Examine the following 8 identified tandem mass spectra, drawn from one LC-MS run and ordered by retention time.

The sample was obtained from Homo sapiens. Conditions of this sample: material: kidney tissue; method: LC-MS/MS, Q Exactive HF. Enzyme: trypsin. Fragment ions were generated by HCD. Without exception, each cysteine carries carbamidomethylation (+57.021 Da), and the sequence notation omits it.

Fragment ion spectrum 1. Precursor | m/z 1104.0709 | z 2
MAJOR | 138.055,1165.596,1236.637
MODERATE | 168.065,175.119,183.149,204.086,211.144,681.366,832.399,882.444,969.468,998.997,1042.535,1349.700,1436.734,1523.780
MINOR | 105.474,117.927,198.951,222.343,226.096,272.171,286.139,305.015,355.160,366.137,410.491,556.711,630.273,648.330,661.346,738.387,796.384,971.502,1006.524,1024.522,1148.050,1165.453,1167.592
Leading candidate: PLPTSSTSSLAPVSGSGPGPSPAR
Match confidence: highly likely, 90%
Could also be: none in contention
Protein: E1A-binding protein p400 (EP400, Q96L91)
Marked peaks:
y1	175.119
y7	681.366
y8	738.387
y10	882.444
y11	969.468
y13	1165.596
y14	1236.637
y15	1349.700
y16	1436.734
y17	1523.780
y22++	998.997
b2	211.144
b10	971.502
b11	1042.535
b11-H2O	1024.522
a2	183.149
PTS internal	286.139

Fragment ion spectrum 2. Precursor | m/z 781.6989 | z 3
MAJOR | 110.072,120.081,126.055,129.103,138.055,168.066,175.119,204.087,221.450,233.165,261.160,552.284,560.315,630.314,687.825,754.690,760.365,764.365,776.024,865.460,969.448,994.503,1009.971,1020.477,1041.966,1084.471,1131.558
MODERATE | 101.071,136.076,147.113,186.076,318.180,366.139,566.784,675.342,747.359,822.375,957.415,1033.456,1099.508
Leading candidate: FLGLYRDEHQDFM[Oxidation]DEQKR
Match confidence: almost certain, 99%
Could also be: none in contention
Protein: Small ribosomal subunit protein mS33 (MRPS33, Q9Y291)
Marked peaks:
y1	175.119
y4	560.315
y5	675.342
y6	822.375
y7	969.448
y8	1084.471
y16++	1041.966
b2	261.160
b3	318.180
b7	865.460
b8	994.503
b9	1131.558
b10++	630.314
b11++	687.825
y8-CH4SO	1020.477
y16-CH4SO++	1009.971
y16-NH3++	1033.456
a2	233.165
precursor-CH4SO+++	760.365
precursor-NH3+++	776.024
Imm-Q	101.071
Imm-H	110.072
Imm-F	120.081
Imm-Y	136.076

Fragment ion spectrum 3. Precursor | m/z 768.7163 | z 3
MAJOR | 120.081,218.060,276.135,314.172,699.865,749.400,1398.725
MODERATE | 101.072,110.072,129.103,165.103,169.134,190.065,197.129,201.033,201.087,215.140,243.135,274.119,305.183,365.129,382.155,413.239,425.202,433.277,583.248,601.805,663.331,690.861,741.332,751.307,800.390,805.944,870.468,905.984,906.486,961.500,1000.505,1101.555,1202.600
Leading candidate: GCFQAEIVPVTTTVHDDKGTK as its M+1 isotope
Match confidence: highly likely, 90%
Could also be: none in contention
Protein: 3-ketoacyl-CoA thiolase, peroxisomal (ACAA1, P09110)
Marked peaks:
y3	305.183
y4	433.277
y6	663.331
y7	800.390
y9	1000.505
y11++	601.805
y13	1398.725
y13++	699.865
y14++	749.400
y15++	805.944
y16++	870.468
y17++	905.984
b2	218.060
b3	365.129
b11	1202.600
y1-H2O	129.103
y13-H2O++	690.861
y18-NH3++	961.500
a2	190.065
VP-CO internal	169.134
VP internal	197.129
AE internal	201.087
EI-CO internal	215.140
EI internal	243.135
FQ internal	276.135
AEI internal	314.172
AEIV internal	413.239
Imm-Q	101.072
Imm-H	110.072
Imm-F	120.081
y17++ M+1	906.486

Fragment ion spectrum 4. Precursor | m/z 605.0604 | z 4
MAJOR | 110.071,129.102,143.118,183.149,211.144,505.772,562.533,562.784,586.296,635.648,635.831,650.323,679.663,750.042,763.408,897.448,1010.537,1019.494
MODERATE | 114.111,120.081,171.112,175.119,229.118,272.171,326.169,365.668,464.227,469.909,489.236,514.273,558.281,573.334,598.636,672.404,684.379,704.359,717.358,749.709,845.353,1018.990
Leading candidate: GIPLDQGSELHVVVKDHETMGR
Match confidence: almost certain, 99%
Could also be: none in contention
Protein: Dysferlin (DYSF, O75923)
Marked peaks:
y1	175.119
y4	464.227
y6++	365.668
y7	845.353
y10++	586.296
y11++	635.831
y12++	704.359
y12+++	469.909
y16+++	598.636
y18++	1018.990
y18+++	679.663
y19+++	717.358
y20+++	749.709
y20++++	562.533
b2	171.112
a2	143.118
PLD internal	326.169
Imm-H	110.071
y20++++ M+1	562.784
y20+++ M+1	750.042
y18++ M+1	1019.494

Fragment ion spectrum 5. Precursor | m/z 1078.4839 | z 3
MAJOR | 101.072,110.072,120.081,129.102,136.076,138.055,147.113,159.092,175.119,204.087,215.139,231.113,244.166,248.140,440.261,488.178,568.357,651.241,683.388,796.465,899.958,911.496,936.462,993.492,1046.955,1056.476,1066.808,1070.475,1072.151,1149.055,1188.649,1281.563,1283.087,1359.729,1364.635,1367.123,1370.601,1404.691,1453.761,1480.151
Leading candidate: QFDNYGEEFTMHDTIGCYLDIDKGHVK as its M+1 isotope
Match confidence: highly likely, 90%
Could also be: none in contention
Protein: ATP-dependent RNA helicase DDX1 (DDX1, Q92499)
Marked peaks:
y1	147.113
y4	440.261
y5	568.357
y6	683.388
y7	796.465
y8	911.496
y12	1404.691
y22++	1283.087
y23++	1364.635
y1-H2O	129.102
b4-NH3	488.178
b5-NH3	651.241
a1	101.072
a2	248.140
precursor-H2O+++	1072.151
TI internal	215.139
Imm-H	110.072
Imm-F	120.081
Imm-Y	136.076

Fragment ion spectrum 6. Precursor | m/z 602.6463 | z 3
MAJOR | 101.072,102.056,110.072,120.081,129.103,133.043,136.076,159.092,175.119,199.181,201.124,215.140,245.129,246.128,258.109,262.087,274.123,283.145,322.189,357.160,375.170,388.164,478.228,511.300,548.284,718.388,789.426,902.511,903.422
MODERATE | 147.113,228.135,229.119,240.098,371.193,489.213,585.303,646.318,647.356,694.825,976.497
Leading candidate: QEIFQEQLAAVPEFR as its M+1 isotope
Match confidence: highly likely, 90%
Could also be: none in contention
Protein: Coatomer subunit gamma-1 (COPG1, Q9Y678)
Marked peaks:
y1	175.119
y2	322.189
y4	548.284
y5	647.356
y6	718.388
y7	789.426
y8	902.511
b2	258.109
b3	371.193
b5	646.318
b7	903.422
b2-H2O	240.098
a1	101.072
Imm-E	102.056
Imm-F	120.081

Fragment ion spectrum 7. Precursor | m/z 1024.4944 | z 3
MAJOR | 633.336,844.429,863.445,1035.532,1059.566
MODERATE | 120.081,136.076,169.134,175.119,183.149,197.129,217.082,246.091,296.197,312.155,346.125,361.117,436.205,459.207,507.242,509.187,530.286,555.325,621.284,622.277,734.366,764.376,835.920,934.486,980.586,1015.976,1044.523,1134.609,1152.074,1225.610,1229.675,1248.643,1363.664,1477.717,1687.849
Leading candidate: ISEEYFSQTDEEKQQGLPVVMPVFDR
Match confidence: highly likely, 90%
Could also be: none in contention
Protein: High affinity cAMP-specific and IBMX-insensitive 3',5'-cyclic phosphodiesterase 8A (PDE8A, O60658)
Marked peaks:
y1	175.119
y5	633.336
y6	764.376
y7	863.445
y9	1059.566
y9++	530.286
y11	1229.675
y18++	1044.523
y20++	1152.074
y21++	1225.610
b4	459.207
b5	622.277
y18-H2O++	1035.532
b3-H2O	312.155
PV-CO internal	169.134
PV internal	197.129
SE internal	217.082
PVV internal	296.197
SEE internal	346.125
SEEY internal	509.187
Imm-F	120.081
Imm-Y	136.076

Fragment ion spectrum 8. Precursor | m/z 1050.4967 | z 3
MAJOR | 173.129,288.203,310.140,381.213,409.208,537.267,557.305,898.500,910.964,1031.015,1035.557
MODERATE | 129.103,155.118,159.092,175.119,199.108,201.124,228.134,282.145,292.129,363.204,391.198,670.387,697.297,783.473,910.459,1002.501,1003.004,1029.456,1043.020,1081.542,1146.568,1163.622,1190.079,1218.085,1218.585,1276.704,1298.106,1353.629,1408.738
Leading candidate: EPTVQCGSETGPSPEWMLQHDLIPGDLR
Match confidence: almost certain, 99%
Could also be: none in contention
Protein: Interleukin-17 receptor B (IL17RB, Q9NRM6)
Marked peaks:
y1	175.119
y2	288.203
y5	557.305
y6	670.387
y7	783.473
y8	898.500
y9	1035.557
y10	1163.622
y11	1276.704
y15++	910.459
y17++	1002.501
y18++	1031.015
y19++	1081.542
y22++	1218.085
y23++	1298.106
y24-NH3++	1353.629
b3-H2O	310.140
b4-H2O	409.208
b5-H2O	537.267
b6-H2O	697.297
a2	199.108
TV-CO internal	173.129
TV internal	201.124
VQ internal	228.134
PSP internal	282.145
Imm-W	159.092
y15++ M+1	910.964
y17++ M+1	1003.004
y22++ M+1	1218.585